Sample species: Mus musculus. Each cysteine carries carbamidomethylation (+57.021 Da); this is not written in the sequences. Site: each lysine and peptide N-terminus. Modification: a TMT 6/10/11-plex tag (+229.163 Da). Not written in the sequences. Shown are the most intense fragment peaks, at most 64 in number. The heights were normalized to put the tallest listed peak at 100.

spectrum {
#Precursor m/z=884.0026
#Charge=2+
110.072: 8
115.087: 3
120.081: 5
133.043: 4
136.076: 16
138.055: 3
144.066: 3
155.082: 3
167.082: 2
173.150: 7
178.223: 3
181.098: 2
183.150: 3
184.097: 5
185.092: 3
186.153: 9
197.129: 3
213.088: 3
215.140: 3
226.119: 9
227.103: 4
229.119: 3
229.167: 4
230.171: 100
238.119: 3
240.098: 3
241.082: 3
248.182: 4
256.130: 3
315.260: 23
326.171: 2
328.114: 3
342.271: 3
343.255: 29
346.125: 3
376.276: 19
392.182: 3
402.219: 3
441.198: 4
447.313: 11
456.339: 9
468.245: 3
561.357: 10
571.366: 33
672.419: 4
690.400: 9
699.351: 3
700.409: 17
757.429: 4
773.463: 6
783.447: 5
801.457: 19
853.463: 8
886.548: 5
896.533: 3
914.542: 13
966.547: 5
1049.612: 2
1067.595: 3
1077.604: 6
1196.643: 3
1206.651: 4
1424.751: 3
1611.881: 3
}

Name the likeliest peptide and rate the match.
1. ILN[+0.9840]ETLYENAK, 99%

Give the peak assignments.
376.276 is y1 | 447.313 is y2 | 561.357 is y3 | 690.400 is y4 | 853.463 is y5 | 966.547 is y6 | 1067.595 is y7 | 1196.643 is y8 | 1424.751 is y10 | 343.255 is b1 | 456.339 is b2 | 571.366 is b3 | 700.409 is b4 | 801.457 is b5 | 914.542 is b6 | 1077.604 is b7 | 1206.651 is b8 | 783.447 is b5-H2O | 896.533 is b6-H2O | 315.260 is a1 | 672.419 is a4 | 773.463 is a5 | 886.548 is a6 | 1049.612 is a7 | 197.129 is TL-H2O internal | 215.140 is TL internal | 229.119 is LN[+0.9840] internal | 328.114 is N[+0.9840]ET-H2O internal | 346.125 is N[+0.9840]ET internal | 136.076 is Y immonium | 230.171 is tag ion

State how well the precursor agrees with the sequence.
The calculated m/z is 884.0007, so the error is +2.2 ppm.

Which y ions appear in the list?
y1, y2, y3, y4, y5, y6, y7, y8 and y10.